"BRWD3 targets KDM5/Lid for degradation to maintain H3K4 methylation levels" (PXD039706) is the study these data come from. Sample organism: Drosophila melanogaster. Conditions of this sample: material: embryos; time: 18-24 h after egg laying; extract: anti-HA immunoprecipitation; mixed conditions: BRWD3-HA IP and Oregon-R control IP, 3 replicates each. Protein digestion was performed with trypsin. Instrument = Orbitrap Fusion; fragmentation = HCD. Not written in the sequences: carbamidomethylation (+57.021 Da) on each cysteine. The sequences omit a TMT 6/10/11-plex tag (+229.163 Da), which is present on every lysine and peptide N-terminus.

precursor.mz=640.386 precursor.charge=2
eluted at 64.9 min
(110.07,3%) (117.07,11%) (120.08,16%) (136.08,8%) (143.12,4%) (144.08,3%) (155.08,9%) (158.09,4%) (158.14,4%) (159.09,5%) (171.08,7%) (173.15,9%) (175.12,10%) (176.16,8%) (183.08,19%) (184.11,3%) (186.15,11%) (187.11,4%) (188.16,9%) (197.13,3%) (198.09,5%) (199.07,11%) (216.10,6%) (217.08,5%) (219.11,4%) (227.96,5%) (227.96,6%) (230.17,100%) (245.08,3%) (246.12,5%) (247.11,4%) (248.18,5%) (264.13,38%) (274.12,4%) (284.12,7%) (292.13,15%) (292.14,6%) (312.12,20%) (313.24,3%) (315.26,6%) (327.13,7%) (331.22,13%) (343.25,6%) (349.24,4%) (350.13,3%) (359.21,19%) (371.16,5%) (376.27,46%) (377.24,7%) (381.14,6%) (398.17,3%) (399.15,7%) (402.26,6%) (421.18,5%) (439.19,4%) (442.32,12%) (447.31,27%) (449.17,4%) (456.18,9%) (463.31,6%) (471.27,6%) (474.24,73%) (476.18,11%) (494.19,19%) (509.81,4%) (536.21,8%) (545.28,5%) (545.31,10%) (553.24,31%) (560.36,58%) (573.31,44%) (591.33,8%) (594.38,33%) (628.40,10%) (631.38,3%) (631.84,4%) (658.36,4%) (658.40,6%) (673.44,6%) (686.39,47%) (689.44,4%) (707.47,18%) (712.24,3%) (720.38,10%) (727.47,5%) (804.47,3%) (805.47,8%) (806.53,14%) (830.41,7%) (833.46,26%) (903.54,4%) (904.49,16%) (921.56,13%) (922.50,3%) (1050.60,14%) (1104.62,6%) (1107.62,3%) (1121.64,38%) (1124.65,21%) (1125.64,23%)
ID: EDVLFAK - 99%
Modified residues: only the fixed ones | Formula: C54[13C]8H100N10[15N]2O16 | Backbone bonds with an ion: 6 of 6 | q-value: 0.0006 | Source protein: Acetyl-CoA carboxylase, isoform A (Acc, A1Z784) | Location: 1826-1832 | Species: Drosophila melanogaster | Stretches of unproven order: none
Ion assignments: 376.27: y1 +K, 447.31: y2 +A, 594.38: y3 +F, 707.47: y4 +L, 806.53: y5 +V, 921.56: y6 +D, 359.21: b1 +E, 474.24: b2 +D, 573.31: b3 +V, 686.39: b4 +L, 833.46: b5 +F, 904.49: b6 +A, 331.22: a1, 545.31: a3, 658.40: a4, 805.47: a5, 631.38: precursor-18^2, 120.08: imm. F, 230.17: cleaved tag